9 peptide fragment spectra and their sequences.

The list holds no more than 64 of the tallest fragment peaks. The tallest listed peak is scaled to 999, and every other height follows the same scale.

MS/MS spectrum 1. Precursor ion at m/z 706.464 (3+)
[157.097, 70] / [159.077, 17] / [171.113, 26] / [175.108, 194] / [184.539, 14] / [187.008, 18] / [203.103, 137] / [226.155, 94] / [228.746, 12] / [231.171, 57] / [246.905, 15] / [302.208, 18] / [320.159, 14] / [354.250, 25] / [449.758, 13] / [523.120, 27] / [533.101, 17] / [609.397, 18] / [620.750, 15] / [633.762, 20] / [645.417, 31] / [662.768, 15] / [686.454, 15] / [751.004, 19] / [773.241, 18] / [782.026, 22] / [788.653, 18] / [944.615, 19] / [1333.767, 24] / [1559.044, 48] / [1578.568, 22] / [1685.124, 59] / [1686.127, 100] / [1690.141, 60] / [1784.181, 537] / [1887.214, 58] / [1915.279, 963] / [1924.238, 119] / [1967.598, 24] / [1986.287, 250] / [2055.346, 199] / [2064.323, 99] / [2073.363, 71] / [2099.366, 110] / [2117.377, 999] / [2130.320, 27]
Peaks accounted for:
y2+ +VL	231.171
y3+ +A	302.208
y14+	1690.141
y16+ +PK	1915.279
b2+ +TT	203.103
b16+	1887.214
b17+ +V	1986.287
a2+	175.108
precursor+	2117.377
internal-PKK	354.250
Possible peptides: {"TTPKKNKHKRKKVKLAVL": "probable"}
Chemical formula: C96H177N31O22 | Bonds covered: 5 of 17 | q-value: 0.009

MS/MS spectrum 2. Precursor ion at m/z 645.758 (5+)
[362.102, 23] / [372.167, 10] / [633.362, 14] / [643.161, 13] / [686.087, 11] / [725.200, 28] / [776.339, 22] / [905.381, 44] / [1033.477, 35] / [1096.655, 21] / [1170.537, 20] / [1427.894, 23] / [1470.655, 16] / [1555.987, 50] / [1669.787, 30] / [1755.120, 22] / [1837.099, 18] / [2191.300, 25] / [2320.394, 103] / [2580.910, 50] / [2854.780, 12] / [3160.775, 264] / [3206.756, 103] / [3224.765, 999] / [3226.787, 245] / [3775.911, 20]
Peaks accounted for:
y5+	776.339
y6+ +E	905.381
y7+ +K	1033.477
y8+ +H	1170.537
y10+ +HY	1470.655
y12+ +AK	1669.787
b11+	1427.894
b12+ +K	1555.987
b14+ +AK	1755.120
b17++ +HYH	1096.655
b18+ +K	2320.394
precursor+	3224.765
Possible peptides: {"LRKARRKLIYEKAKHYHKEYRQM[Oxidation]Y": "probable"}
Chemical formula: C146H234N46O35S | Bonds covered: 7 of 23 | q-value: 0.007

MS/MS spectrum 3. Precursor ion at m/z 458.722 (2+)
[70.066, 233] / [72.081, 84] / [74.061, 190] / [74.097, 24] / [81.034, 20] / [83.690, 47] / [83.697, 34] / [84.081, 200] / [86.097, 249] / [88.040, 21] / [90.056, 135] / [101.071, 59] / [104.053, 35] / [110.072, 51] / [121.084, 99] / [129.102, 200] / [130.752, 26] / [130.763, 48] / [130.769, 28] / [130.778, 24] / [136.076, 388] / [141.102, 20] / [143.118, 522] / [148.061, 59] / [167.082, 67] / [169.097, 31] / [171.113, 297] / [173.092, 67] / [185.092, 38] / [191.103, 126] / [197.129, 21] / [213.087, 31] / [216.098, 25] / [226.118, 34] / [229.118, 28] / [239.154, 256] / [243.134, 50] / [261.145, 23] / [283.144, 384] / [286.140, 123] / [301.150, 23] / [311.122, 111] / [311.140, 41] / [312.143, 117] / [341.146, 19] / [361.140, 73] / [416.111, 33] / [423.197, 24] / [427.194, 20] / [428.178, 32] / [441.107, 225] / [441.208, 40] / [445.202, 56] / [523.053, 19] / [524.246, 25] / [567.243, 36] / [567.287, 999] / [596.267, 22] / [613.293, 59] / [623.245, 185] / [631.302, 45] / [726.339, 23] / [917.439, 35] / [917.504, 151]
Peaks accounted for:
y1+ +A	90.056
y2+ +T	191.103
y7+	631.302
b2+ +GL	171.113
b3+ +D	286.140
b8+	726.339
y2-H2O+	173.092
y3-H2O+	301.150
y5-H2O+	445.202
y7-H2O+	613.293
a2+	143.118
internal-AGS	216.098
internal-PAG	226.118
internal-DPAG	341.146
internal-PAGSQ	441.208
immonium P	70.066
immonium T	74.061
immonium L/I	86.097
immonium D	88.040
immonium Q	101.071
Possible peptides: {"GLDPAGSQTA": "probable"}
Chemical formula: C37H61N11O16 | Bonds covered: 4 of 9 | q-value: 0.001

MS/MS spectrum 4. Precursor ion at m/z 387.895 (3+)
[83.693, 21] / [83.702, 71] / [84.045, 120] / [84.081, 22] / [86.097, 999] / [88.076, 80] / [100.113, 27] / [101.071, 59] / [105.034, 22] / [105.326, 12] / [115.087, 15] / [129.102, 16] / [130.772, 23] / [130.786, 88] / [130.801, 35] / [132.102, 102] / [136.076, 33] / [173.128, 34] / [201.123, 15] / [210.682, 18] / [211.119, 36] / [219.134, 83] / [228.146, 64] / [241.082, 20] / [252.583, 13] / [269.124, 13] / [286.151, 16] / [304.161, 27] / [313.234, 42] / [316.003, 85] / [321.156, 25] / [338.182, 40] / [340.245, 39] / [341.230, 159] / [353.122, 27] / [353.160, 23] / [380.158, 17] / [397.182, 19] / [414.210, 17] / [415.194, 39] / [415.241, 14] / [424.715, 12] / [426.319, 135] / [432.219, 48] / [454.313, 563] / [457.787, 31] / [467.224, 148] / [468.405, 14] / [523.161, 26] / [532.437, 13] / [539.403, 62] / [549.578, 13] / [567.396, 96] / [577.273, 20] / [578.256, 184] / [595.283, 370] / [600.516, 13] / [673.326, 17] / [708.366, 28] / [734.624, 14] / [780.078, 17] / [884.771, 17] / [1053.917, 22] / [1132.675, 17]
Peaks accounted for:
y2+ +RY	338.182
y3+ +E	467.224
y4+ +Q	595.283
y5+ +I	708.366
b2+ +AR	228.146
b3+ +I	341.230
b4+ +L	454.313
b5+ +I	567.396
y2-NH3+	321.156
y4-H2O+	577.273
y4-NH3+	578.256
b2-NH3+	211.119
a3+	313.234
a4+	426.319
a5+	539.403
internal-ER	286.151
internal-QER	414.210
immonium E-H2O	84.045
immonium L/I	86.097
immonium Q	101.071
immonium Y	136.076
Possible peptides: {"ARILIQERY": "confident"}
Chemical formula: C52H88N16O14 | Bonds covered: 6 of 8 | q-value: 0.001

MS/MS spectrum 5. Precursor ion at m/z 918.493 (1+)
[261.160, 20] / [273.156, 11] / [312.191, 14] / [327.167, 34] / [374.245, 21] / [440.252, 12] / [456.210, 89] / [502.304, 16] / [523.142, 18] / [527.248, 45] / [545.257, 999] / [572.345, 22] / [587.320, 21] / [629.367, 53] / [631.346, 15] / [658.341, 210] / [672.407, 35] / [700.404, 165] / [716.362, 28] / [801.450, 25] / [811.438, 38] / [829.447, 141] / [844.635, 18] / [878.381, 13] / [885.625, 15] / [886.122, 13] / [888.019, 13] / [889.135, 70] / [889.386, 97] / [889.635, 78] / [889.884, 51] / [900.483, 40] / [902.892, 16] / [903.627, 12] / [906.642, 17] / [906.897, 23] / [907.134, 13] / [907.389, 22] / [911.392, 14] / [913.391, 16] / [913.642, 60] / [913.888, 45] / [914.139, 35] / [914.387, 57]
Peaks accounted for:
y6+	545.257
y7+ +L	658.341
b2+ +FL	261.160
b3+ +L	374.245
b5+ +PT	572.345
b6+ +G	629.367
b7+ +A	700.404
b8+ +E	829.447
y6-H2O+	527.248
b8-H2O+	811.438
a7+	672.407
a8+	801.450
precursor-H2O+	900.483
internal-LPT	312.191
internal-PTGA	327.167
internal-PTGAE	456.210
Possible peptides: {"FLLPTGAEA": "confident"}
Chemical formula: C43H67N9O13 | Bonds covered: 6 of 8 | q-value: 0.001

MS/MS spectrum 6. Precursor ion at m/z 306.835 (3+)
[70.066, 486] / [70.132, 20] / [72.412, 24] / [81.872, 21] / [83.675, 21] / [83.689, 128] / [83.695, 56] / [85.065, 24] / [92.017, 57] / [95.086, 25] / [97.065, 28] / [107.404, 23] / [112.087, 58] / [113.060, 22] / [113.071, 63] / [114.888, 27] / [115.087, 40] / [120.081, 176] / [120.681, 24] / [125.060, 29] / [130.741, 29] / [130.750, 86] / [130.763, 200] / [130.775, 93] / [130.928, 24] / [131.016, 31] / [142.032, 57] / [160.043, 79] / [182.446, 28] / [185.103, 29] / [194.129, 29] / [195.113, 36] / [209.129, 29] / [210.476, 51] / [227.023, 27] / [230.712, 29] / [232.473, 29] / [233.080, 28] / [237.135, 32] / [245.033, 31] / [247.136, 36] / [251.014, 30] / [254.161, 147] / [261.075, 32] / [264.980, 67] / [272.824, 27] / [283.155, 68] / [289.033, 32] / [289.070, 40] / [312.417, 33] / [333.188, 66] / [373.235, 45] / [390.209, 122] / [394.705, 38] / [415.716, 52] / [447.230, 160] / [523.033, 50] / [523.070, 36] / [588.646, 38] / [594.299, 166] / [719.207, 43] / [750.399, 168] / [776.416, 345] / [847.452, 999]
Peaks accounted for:
y3+ +SRA	333.188
y4+ +G	390.209
y5+ +G	447.230
y6+ +F	594.299
y7+ +R	750.399
y8+ +P	847.452
y8+++	283.155
y8-NH3++	415.716
internal-PR	254.161
immonium P	70.066
immonium R-NH3	112.087
immonium F	120.081
Possible peptides: {"APRFGGSRA": "confident"}
Chemical formula: C39H63N15O11 | Bonds covered: 6 of 8 | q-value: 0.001

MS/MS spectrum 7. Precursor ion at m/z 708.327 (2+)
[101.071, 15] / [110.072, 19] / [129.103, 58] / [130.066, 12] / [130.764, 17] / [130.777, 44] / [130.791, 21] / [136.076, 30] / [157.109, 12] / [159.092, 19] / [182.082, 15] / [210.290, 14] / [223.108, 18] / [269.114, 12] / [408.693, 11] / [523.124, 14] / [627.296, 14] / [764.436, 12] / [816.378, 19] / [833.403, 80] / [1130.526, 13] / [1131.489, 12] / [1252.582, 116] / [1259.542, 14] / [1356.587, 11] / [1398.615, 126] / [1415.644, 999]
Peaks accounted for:
y1+ +Y	182.082
y2+ +S	269.114
y8+	1131.489
y9+ +Q	1259.542
b6+	833.403
b6-NH3+	816.378
b6-NH3++	408.693
b8-NH3+	1130.526
precursor+	1415.644
immonium Q	101.071
immonium Y	136.076
immonium W	159.092
Possible peptides: {"RQYNRDWQSY": "probable"}
Chemical formula: C62H86N20O19 | Bonds covered: 5 of 9 | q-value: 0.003

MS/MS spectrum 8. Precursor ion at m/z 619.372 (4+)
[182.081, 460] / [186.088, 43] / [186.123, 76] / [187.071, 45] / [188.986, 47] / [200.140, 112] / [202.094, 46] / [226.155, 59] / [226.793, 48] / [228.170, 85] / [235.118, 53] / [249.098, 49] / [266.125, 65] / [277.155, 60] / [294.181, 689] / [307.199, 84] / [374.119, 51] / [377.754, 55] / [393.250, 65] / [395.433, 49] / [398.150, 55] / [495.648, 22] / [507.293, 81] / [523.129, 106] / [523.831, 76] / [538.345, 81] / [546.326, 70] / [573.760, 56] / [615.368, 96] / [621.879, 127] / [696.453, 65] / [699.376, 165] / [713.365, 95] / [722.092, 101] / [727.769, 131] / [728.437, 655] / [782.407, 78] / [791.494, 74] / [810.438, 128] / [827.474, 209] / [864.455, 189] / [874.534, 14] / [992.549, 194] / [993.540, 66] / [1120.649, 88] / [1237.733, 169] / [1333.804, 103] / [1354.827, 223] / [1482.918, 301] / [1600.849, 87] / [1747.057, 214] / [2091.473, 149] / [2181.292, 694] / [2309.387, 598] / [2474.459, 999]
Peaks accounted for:
y2+ +KF	294.181
y3+ +V	393.250
y4+ +N	507.293
y7+ +NKD	864.455
y8+ +K	992.549
y9+ +K	1120.649
y15+	1747.057
b5++	307.199
b12+	1354.827
b13+ +K	1482.918
b19+	2181.292
b19+++	727.769
b20+ +K	2309.387
y2-NH3+	277.155
precursor++	1237.733
precursor+	2474.459
internal-DA	187.071
internal-AK	200.140
internal-VK	228.170
Possible peptides: {"TARRKDAKSVKIKKNKDNVKF": "probable"}
Chemical formula: C108H192N36O30 | Bonds covered: 9 of 20 | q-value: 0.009

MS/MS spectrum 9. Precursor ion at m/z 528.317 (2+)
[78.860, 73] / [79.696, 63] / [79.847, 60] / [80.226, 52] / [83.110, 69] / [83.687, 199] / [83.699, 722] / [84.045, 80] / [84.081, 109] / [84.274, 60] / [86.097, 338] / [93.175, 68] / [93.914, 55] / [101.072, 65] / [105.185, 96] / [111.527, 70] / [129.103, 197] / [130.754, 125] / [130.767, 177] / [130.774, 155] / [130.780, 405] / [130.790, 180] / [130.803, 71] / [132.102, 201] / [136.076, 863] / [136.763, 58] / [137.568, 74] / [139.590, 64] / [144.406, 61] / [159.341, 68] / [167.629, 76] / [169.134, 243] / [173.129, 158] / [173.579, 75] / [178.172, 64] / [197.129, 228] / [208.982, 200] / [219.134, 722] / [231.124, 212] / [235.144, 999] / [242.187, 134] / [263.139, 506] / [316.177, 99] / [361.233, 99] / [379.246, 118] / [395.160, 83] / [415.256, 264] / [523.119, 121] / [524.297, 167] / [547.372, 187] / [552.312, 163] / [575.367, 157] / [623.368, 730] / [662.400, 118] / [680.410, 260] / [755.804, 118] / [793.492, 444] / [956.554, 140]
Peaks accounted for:
y1+ +L	132.102
y2+ +S	219.134
y4+ +PV	415.256
y5+ +H	552.312
y6+ +K	680.410
y7+ +I	793.492
y8+ +Y	956.554
b2+ +VY	263.139
y6-H2O+	662.400
b5-H2O+	623.368
a2+	235.144
internal-PV-CO	169.134
internal-PV	197.129
internal-IK	242.187
internal-IKH	379.246
immonium K-NH3	84.081
immonium L/I	86.097
immonium Y	136.076
Possible peptides: {"VYIKHPVSL": "confident"}
Chemical formula: C51H82N12O12 | Bonds covered: 7 of 8 | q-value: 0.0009

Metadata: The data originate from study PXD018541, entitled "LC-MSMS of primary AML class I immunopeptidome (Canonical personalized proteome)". Sample from Homo sapiens. Note that the peptides were measured with no protease digestion. MS used: Q Exactive HF.